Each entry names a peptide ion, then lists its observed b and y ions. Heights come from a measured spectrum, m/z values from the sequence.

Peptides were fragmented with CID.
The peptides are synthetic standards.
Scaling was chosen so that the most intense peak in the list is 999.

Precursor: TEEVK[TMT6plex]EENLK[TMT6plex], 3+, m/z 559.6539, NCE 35
188.642 10 y1^2
231.098 170 b2
245.184 10 y2^2
302.205 20 y3^2
360.140 170 b3
366.726 20 y4^2
376.276 909 y1
408.737 160 b5^2
431.248 100 y5^2
459.209 160 b4
473.258 340 b6^2
489.360 480 y2
537.779 949 b7^2
594.801 290 b8^2
603.403 999 y3
609.877 400 y6^2
651.343 460 b9^2
659.411 310 y7^2
723.932 320 y8^2
732.445 200 y4
788.453 10 y9^2
816.466 90 b5
861.488 200 y5
945.509 60 b6

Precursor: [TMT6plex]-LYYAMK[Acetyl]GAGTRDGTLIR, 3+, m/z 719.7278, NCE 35
288.203 10 y2
343.254 170 b1
401.287 20 y3
415.746 20 y7^2
466.270 20 y8^2
494.780 20 y9^2
502.335 20 y4
506.318 140 b2
521.286 50 b6^2
530.299 40 y10^2
549.796 70 b7^2
558.810 40 y11^2
559.356 669 y5
585.315 30 b8^2
613.826 30 b9^2
643.862 60 y12^2
664.350 40 b10^2
669.381 160 b3
674.383 150 y6
709.383 70 y13^2
740.418 190 b4
742.400 110 b11^2
744.901 110 y14^2
799.914 999 b12^2
826.433 260 y15^2
828.424 80 b13^2
830.484 30 y7
871.459 200 b5
878.948 410 b14^2
907.965 759 y16^2
931.532 30 y8
935.490 719 b15^2
988.553 10 y9
992.032 569 b16^2
1041.564 80 b6
1098.586 50 b7
1116.612 10 y11
1169.623 40 b8
1226.644 30 b9
1327.692 10 b10

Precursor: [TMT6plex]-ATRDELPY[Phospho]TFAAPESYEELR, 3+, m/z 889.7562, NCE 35
279.682 20 b3^2
288.203 60 y2
301.207 50 b1
337.195 230 b4^2
402.255 699 b2
417.246 30 y3
458.258 949 b6^2
506.785 50 b7^2
511.743 60 y8^2
546.288 30 y4
547.262 30 y9^2
558.356 20 b3
628.300 110 b8^2
656.314 50 y11^2
673.383 90 b4
678.824 110 b9^2
709.352 30 y5
752.358 260 b10^2
787.876 829 b11^2
796.384 190 y6
802.426 120 b5
823.395 909 b12^2
828.353 20 y13^2
871.921 60 b13^2
876.879 70 y14^2
915.510 350 b6
925.426 50 y7
933.422 30 y15^2
936.443 60 b14^2
979.959 10 b15^2
1022.479 999 y8
1093.516 320 y9
1126.011 40 b17^2
1133.507 10 y18^2
1164.553 220 y10
1184.031 20 y19^2
1190.533 130 b18^2
1247.075 30 b19^2
1255.592 50 b8
1311.622 70 y11
1412.669 40 y12
1574.745 20 b11
1645.782 50 b12
1655.699 40 y13
1752.752 400 y14
1865.836 30 y15

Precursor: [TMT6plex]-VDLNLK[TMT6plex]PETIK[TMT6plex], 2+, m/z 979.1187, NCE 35
329.239 30 b1
376.276 190 y1
444.266 220 b2
489.360 60 y2
557.350 40 b3
571.371 70 b6^2
587.384 20 y6^2
590.407 180 y3
643.926 40 y7^2
671.393 150 b4
684.419 20 b8^2
700.948 60 y8^2
719.450 20 y4
734.942 90 b9^2
757.490 689 y9^2
784.477 170 b5
791.484 120 b10^2
815.003 190 y10^2
816.503 999 y5
1141.734 759 b6
1173.761 210 y6
1286.845 110 y7
1367.830 150 b8
1400.888 90 y8
1468.878 60 b9
1513.972 240 y9
1581.962 170 b10
1628.999 120 y10

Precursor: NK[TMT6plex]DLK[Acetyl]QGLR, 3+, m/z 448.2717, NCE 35
175.119 90 y1
237.145 260 y4^2
288.203 40 y2
294.171 220 b3^2
322.198 270 y5^2
345.224 320 y3
350.713 390 b4^2
378.740 370 y6^2
436.253 999 y7^2
472.308 310 b2
473.283 809 y4
499.795 190 b6^2
528.306 50 b7^2
584.848 120 b8^2
587.335 639 b3
614.882 60 y8^2
643.389 979 y5
700.419 140 b4
756.473 100 y6
870.525 20 b5
871.500 60 y7

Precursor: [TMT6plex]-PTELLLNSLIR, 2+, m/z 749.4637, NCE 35
288.203 20 y2
401.287 40 y3
428.271 170 b2
471.311 30 y8^2
488.319 100 y4
557.313 729 b3
586.356 30 y10^2
602.362 200 y5
670.397 589 b4
715.446 330 y6
783.481 999 b5
828.530 420 y7
896.565 579 b6
941.614 809 y8
1010.608 260 b7
1070.657 250 y9
1097.640 260 b8
1171.704 210 y10
1210.724 170 b9
1323.808 380 b10

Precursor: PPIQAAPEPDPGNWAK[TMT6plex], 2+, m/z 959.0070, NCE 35
308.197 20 b3
376.276 60 y1
436.255 80 b4
447.313 30 y2
507.293 60 b5
578.330 160 b6
633.392 30 y3
670.346 10 y10^2
747.435 20 y4
804.425 90 b8
805.412 40 y13^2
901.509 999 y6
1016.536 579 y7
1113.589 140 y8
1242.632 10 y9
1284.622 10 b13
1339.684 310 y10
1410.721 60 y11
1481.759 30 y12
1541.738 10 b15

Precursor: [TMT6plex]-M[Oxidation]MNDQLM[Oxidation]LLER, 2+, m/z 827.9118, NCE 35
304.162 21 y2
339.186 10 y5^2
377.206 113 b1
417.246 41 y3
459.758 10 y7^2
508.246 21 b2
530.330 82 y4
622.289 62 b3
677.365 82 y5
737.316 896 b4
790.449 93 y6
865.375 93 b5
918.508 999 y7
978.459 175 b6
1033.535 82 y8
1125.494 113 b7
1147.578 93 y9
1238.578 62 b8
1278.618 206 y10
1351.662 62 b9
1480.705 175 b10

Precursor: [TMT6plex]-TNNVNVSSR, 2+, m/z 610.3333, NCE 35
175.119 110 y1
262.151 60 y2
331.218 190 b1
349.183 90 y3
445.261 210 b2
448.251 120 y4
559.304 440 b3
562.294 270 y5
658.372 569 b4
661.363 260 y6
772.415 809 b5
775.406 260 y7
871.484 999 b6
889.449 579 y8
958.516 440 b7
1045.548 400 b8

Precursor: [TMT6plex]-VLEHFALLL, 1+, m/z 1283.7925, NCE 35
442.323 30 b2
571.365 120 b3
708.424 170 b4
713.434 30 y6
855.493 290 b5
926.530 460 b6
955.561 20 y8
1039.614 869 b7
1152.698 999 b8